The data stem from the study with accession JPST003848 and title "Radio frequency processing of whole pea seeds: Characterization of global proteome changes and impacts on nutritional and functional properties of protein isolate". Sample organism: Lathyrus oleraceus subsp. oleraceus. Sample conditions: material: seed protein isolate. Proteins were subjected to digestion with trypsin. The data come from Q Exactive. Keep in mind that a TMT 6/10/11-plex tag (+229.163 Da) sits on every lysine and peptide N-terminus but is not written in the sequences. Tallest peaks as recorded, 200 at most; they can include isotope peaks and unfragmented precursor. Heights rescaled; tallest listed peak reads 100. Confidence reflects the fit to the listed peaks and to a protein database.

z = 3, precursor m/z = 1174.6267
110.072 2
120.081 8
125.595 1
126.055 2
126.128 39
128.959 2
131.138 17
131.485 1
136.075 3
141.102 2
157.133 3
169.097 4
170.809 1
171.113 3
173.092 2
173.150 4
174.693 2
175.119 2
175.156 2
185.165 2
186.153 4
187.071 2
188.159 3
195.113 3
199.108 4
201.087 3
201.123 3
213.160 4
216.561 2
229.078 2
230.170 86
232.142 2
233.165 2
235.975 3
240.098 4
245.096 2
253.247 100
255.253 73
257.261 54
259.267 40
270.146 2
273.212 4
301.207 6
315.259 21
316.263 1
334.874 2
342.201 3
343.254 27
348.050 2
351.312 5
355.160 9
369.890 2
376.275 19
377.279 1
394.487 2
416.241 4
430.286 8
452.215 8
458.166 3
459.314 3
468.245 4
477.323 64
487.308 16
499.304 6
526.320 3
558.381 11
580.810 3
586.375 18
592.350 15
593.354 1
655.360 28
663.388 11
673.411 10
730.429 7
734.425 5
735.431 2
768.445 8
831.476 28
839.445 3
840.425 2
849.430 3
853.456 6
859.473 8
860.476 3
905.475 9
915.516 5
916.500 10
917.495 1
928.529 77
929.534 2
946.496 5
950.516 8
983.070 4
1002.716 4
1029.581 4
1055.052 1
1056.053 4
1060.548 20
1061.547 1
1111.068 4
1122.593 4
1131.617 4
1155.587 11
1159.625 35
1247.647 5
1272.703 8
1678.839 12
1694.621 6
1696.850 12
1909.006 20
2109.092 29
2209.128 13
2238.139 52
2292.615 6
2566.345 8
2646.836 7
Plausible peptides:
1. ISGVSGEGSGVIVESSLVAEEAIATPPAADTK, carrying a sodium ion in place of a proton (+21.982 Da) at an undetermined site | 90%
From protein: Translation elongation factor EF1B beta/delta subunit guanine nucleotide exchange domain-containing protein (KIW84_040318, A0A9D4X5T2)
Protein positions: 67-98
Taxon: Pisum sativum
Precursor neutral mass: 3520.858 Da
Assignments: 230.170: intact tag | 928.529: y(7) | 477.323: y(2) | 2238.139: b(21) | 126.128: reporter | 1159.625: b(11) | 2109.092: b(20) | 831.476: y(6) | 343.254: b(1) | 315.259: a(1) | 1909.006: b(18) | 1060.548: b(10) | 376.275: y(1) | 586.375: b(4) | 131.138: reporter | 487.308: b(3) | 592.350: y(3) | 1696.850: b(16) | 1678.839: b(16)-H2O | 558.381: a(4) | 663.388: y(4) | 673.411: b(5) | 916.500: b(8) | 355.160: PAAD internal | 859.473: b(7) | 430.286: b(2) | 1272.703: b(12) | 452.215: PPAAD internal | 730.429: b(6) | 734.425: y(5) | 1131.617: a(11) | 169.097: PA internal | 1029.581: y(8) | 213.160: VI internal | 416.241: y(6)²⁺ | 199.108: TP internal | 459.314: a(3) | 171.113: VA internal | 201.087: AE internal | 195.113: PP internal | 201.123: SL internal | 860.476: b(7) iso1 | 929.534: y(7) iso1 | 185.165: VI-CO internal | 270.146: ATP internal | 187.071: GE internal | 141.102: PA-CO internal | 173.092: AT internal | 735.431: y(5) iso1 | 917.495: b(8) iso1 | 593.354: y(3) iso1 | 377.279: y(1) iso1 | 316.263: a(1) iso1 | 1061.547: b(10) iso1